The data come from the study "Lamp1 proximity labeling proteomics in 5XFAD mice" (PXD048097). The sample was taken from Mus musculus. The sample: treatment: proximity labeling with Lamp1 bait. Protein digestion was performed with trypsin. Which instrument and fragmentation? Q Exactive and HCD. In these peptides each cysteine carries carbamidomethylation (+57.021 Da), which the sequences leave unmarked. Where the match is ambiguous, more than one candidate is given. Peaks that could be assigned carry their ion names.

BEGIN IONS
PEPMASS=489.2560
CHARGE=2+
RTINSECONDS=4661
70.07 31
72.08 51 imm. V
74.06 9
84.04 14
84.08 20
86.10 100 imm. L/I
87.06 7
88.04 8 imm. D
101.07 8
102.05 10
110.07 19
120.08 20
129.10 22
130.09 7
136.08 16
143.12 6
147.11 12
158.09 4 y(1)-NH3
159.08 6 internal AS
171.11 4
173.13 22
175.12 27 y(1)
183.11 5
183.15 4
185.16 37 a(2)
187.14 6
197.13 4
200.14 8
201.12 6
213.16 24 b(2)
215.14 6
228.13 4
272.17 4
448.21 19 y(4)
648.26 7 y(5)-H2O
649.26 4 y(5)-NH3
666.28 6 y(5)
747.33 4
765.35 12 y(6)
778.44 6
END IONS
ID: LVVW[+31.9898]ASDR (confidence 90%)
Chemical formula: C43H68N12O14; Theoretical neutral mass: 976.4978 Da; Backbone bonds with an ion: 4 of 7; Source protein: Methylcrotonoyl-CoA carboxylase subunit alpha, mitochondrial (Mccc1, Q99MR8); Position in protein: 433-440; Organism: Mus musculus; Order not shown by the fragments: L1-V2, A5-D7